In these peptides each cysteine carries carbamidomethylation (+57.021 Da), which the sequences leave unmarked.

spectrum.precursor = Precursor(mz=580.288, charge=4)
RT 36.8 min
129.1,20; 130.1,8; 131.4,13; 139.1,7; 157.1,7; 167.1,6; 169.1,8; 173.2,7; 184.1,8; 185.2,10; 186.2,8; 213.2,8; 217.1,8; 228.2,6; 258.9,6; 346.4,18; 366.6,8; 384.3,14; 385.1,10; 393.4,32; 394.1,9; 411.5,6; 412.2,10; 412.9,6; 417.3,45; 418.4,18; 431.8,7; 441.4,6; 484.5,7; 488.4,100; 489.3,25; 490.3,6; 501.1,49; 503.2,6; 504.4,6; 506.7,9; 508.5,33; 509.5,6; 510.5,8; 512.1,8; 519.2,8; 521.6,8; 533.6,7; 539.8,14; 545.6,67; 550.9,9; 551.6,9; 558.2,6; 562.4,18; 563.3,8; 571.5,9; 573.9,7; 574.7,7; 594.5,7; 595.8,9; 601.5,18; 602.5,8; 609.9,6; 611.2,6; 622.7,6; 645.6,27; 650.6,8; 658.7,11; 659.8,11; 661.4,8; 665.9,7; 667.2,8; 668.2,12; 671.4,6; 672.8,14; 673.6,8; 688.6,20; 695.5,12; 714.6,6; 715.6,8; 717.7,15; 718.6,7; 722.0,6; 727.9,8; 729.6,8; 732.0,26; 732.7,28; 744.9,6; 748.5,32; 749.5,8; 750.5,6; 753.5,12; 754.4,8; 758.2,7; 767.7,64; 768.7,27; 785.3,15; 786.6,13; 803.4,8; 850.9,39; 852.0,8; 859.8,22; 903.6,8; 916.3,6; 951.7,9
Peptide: LMKEGNENFRNEAPSLAANGR, confident
Modifications: none; Matched intensity: 30%; Backbone bonds with an ion: 7 of 20; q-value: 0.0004; Residues whose order the peaks leave open: L1-E12, N19-R21
Fragment ions: y3 (346.4) | y8++ (393.4) | y4 (417.3) | y4 M+1 (418.4) | y5 (488.4) | y5 M+1 (489.3) | y6 (601.5) | y6 M+1 (602.5) | b11-H2O++ or b18+++ (658.7) | y7 (688.6) | b12++ (732.0) | b13++ (767.7) | b15++ (859.8) | b17++ (951.7)

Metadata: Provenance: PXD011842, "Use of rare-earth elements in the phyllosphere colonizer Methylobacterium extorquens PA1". Organism of origin: Methylorubrum extorquens PA1. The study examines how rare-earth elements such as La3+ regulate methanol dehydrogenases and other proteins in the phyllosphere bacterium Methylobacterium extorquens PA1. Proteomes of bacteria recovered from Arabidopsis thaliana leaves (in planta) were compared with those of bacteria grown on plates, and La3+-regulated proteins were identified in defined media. Sample conditions: strain: PA1; material: bacterial cells. The sample was digested using trypsin. Mass spectrometer: Orbitrap Fusion. Fragmentation method: HCD. Expect fragment mass errors of up to 0.5 m/z.